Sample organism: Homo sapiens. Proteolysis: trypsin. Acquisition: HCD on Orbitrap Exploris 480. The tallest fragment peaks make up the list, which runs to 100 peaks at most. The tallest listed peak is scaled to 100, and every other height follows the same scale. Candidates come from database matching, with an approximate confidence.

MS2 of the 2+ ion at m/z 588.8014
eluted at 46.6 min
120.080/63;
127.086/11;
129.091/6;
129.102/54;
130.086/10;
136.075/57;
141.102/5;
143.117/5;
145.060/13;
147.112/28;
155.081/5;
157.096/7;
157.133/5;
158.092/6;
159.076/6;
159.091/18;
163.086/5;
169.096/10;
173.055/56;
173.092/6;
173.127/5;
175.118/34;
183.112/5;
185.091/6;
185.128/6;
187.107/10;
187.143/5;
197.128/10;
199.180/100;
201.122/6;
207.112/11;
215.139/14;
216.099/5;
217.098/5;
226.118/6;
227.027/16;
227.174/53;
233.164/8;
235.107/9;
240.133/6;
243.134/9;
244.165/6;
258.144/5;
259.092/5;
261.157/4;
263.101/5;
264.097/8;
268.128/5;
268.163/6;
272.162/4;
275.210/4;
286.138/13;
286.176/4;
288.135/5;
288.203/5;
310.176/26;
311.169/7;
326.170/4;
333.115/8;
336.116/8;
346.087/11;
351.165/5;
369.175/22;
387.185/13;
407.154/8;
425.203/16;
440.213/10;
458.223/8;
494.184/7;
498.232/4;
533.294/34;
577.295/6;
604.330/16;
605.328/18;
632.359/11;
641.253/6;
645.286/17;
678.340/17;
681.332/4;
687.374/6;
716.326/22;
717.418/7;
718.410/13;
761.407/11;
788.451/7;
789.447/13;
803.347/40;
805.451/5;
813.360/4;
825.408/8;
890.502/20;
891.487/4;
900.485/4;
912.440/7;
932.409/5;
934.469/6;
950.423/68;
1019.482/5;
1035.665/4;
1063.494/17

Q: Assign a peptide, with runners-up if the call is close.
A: ILFSAGYDYK
Confidence in the match: 99%
Lower-ranked matches: none in contention

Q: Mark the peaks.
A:
* 120.080 = imm F
* 129.102 = y1-H2O
* 130.086 = y1-NH3
* 136.075 = imm Y
* 147.112 = y1
* 199.180 = a2
* 216.099 = int SAG
* 227.174 = b2
* 310.176 = y2
* 336.116 = int GYD
* 407.154 = int AGYD
* 425.203 = y3
* 645.286 = y5
* 716.326 = y6
* 803.347 = y7
* 932.409 = y8-H2O
* 950.423 = y8
* 1063.494 = y9